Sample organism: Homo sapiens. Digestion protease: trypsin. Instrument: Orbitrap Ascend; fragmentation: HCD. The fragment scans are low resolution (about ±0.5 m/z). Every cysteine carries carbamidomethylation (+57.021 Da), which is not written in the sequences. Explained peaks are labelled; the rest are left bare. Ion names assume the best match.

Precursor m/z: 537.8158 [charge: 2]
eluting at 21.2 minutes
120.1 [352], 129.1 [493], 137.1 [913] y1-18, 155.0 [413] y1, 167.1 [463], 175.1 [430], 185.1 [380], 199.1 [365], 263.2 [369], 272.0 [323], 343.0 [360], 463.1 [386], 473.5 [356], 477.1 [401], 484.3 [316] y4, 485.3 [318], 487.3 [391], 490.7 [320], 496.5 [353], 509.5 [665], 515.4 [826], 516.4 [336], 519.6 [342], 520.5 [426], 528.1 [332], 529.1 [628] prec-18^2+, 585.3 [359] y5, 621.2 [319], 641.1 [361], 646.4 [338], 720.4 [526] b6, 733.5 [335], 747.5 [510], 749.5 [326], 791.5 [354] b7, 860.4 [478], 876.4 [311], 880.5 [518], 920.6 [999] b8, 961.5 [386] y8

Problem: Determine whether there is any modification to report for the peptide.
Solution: Yep: a heavy SILAC label on R2 and a heavy SILAC label on K9.

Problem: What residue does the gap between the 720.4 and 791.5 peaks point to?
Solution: Observed difference: 71.1. Matching residue: alanine (A). Residue mass: 71.0.

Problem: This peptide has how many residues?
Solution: Length: 9 residues.

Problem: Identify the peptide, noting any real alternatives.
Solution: {"IR[Label:13C(6)15N(4)]PLTEAEK[Label:13C(6)15N(2)]": "99%"}